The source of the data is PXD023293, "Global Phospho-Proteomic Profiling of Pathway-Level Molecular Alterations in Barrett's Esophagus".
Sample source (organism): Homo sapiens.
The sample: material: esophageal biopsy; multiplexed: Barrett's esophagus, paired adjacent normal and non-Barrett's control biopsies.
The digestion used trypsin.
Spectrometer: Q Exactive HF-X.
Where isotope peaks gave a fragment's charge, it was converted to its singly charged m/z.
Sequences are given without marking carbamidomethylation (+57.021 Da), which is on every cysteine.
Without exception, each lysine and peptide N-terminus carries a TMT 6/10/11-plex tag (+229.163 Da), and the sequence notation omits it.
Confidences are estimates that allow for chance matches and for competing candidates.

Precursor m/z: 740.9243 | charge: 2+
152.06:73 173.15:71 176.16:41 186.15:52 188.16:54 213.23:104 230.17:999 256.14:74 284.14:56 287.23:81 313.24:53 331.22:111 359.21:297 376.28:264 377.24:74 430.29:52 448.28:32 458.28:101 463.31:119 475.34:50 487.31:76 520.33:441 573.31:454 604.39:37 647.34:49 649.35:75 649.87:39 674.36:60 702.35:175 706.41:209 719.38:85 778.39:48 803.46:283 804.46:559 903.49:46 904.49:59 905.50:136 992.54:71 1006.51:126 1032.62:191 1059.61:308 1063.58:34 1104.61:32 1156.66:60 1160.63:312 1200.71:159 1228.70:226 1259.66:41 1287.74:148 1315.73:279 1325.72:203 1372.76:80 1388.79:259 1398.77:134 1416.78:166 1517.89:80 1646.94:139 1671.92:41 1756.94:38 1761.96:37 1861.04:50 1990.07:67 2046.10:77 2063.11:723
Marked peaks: {"whole tag": 230.17, "y1": 376.28, "b7": 1006.51, "b4": 649.35, "b1": 377.24, "y2": 475.34, "b5": 778.39, "y3": 604.39, "y8": 1104.61, "b2": 448.28}
Plausible peptides: {"FANSEVEVK": "90%"}
Modified residues: only the fixed ones
Formula: C61[13C]8H111N13[15N]2O20
Error: +0.1 ppm
Share of listed intensity explained: 18%
Bond coverage: 7 of 8
Source protein: Carboxypeptidase A1 (CPA1, P15085)
Position in protein: 279-287
Taxon: Homo sapiens
Observed mass: 1479.834 Da
Order not fixed by the main ion series: N3-S4